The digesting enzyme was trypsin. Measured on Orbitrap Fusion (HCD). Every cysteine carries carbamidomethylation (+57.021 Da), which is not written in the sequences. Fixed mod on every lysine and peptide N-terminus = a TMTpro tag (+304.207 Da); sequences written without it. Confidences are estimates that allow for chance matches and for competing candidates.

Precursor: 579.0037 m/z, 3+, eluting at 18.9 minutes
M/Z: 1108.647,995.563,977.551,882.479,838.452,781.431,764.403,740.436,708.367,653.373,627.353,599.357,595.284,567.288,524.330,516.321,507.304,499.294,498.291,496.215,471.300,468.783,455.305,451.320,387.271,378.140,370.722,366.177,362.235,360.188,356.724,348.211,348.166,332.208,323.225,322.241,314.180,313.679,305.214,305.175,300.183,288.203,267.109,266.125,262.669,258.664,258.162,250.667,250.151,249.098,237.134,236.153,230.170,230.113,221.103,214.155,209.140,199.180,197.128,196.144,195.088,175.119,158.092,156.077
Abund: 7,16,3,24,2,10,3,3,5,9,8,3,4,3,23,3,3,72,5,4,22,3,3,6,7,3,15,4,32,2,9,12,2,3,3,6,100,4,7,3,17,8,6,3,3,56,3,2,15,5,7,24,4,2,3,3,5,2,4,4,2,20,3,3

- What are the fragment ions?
  175.119,y1+ +R
288.203,y2+ +L
387.271,y3+ +V
524.330,y4+ +H
262.669,y4++
653.373,y5+ +E
781.431,y6+ +Q
882.479,y7+ +T
995.563,y8+ +L
1108.647,y9+ +L
362.235,b1+ +G
499.294,b2+ +H
250.151,b2++
627.353,b3+ +Q
314.180,b3++
740.436,b4+ +L
370.722,b4++
158.092,y1-NH3+
507.304,y4-NH3+
764.403,y6-NH3+
977.551,y8-H2O+
305.175,b3-H2O++
468.783,b6-H2O++
471.300,a2+
599.357,a3+
209.140,int(HV-CO)
230.113,int(TQ)
237.134,int(HV)
249.098,int(EH-H2O)
266.125,int(HQ)
267.109,int(EH)
348.166,int(EHV-H2O)
366.177,int(EHV)
496.215,int(TQEH)
305.214,intact tag

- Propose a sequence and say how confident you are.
  GHQLLTQEHVLR
Chance of being right: 99%
Other candidates: none

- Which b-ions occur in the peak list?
  b1, b2, b3 and b4.

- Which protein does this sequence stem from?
  Agrin (Agrn, P25304), residues 1690 to 1701.

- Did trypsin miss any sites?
  Count: 0.

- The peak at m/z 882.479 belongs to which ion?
  Peak at m/z 882.479, assigned y7+: the last 7 residues (TQEHVLR), charge 1+.